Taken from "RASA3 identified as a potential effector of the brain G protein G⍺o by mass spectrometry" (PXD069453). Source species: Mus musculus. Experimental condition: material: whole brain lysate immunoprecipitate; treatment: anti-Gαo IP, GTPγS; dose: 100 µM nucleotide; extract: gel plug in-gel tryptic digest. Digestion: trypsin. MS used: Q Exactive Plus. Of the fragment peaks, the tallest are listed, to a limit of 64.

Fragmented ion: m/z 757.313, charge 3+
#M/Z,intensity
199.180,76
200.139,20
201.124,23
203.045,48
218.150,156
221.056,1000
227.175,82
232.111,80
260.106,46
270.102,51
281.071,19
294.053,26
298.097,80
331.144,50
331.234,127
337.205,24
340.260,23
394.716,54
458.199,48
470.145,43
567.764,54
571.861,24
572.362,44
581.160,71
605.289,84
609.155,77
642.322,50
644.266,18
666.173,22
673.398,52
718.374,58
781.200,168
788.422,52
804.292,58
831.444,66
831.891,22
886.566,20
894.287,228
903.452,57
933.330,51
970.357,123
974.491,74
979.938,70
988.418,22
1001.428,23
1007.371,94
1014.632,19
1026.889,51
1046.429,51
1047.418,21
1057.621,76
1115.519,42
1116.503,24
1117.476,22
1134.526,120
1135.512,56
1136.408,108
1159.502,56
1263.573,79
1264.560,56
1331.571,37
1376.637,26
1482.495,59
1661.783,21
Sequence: EC[+57.0215]C[+57.0215]HGDLLEC[+57.0215]ADDRADLAK, carrying a sodium ion in place of a proton (+21.982 Da) at an undetermined site
Confidence: high
Precursor neutral mass: 2268.917 Da
Peak identities:
199.180: int(LL-CO)
200.139: y2-H2O
201.124: y2-NH3
218.150: y2
227.175: int(LL)
270.102: int(C[+57.0215]H-CO)
294.053: b2-H2O
298.097: int(C[+57.0215]H)
331.234: y3
337.205: y6++
394.716: y7++
458.199: int(ADDR)
470.145: int(C[+57.0215]HGD)
567.764: y10++
581.160: a4
609.155: b4
666.173: b5
673.398: y6
781.200: b6
788.422: y7
894.287: b7
903.452: y8
970.357: b16++
974.491: y9
979.938: y17++
1007.371: b8
1026.889: b17++
1116.503: y10-H2O
1117.476: y10-NH3
1134.526: y10
1136.408: b9
1263.573: y11
1376.637: y12
1482.495: b12
1661.783: y15